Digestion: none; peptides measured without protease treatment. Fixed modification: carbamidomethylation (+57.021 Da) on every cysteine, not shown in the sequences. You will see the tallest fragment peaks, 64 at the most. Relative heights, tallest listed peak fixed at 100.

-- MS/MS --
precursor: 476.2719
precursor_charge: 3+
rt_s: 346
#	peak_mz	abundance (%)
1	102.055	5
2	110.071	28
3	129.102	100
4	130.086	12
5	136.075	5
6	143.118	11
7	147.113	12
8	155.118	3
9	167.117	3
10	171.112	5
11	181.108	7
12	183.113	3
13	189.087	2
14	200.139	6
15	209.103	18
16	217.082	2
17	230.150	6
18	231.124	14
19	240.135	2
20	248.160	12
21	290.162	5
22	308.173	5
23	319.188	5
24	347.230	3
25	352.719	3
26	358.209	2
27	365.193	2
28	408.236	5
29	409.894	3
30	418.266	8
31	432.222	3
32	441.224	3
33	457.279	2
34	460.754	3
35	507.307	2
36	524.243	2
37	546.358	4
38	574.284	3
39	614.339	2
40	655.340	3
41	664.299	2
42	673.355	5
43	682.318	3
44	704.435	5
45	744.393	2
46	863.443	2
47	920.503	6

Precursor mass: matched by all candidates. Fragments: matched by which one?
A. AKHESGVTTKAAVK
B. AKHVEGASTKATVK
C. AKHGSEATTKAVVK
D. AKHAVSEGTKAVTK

(D)
b and y ions with a match: 3 for A, 7 for B, 3 for C and 14 for D.

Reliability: high, 99%
Assigned peaks:
* 102.055 = immonium E
* 110.071 = immonium H
* 129.102 = y1-H2O
* 130.086 = y1-NH3
* 147.113 = y1
* 183.113 = b2-NH3
* 200.139 = b2
* 230.150 = y2-H2O
* 248.160 = y2
* 308.173 = int(HAV)
* 319.188 = b3-H2O
* 347.230 = y3
* 352.719 = y7 2+
* 358.209 = int(GTKA)
* 408.236 = b4
* 409.894 = y12 3+
* 418.266 = y4
* 432.222 = b9-H2O 2+
* 441.224 = b9 2+
* 460.754 = y9 2+
* 507.307 = b5
* 546.358 = y5
* 614.339 = y12 2+
* 704.435 = y7
* 863.443 = b9-H2O
* 920.503 = y9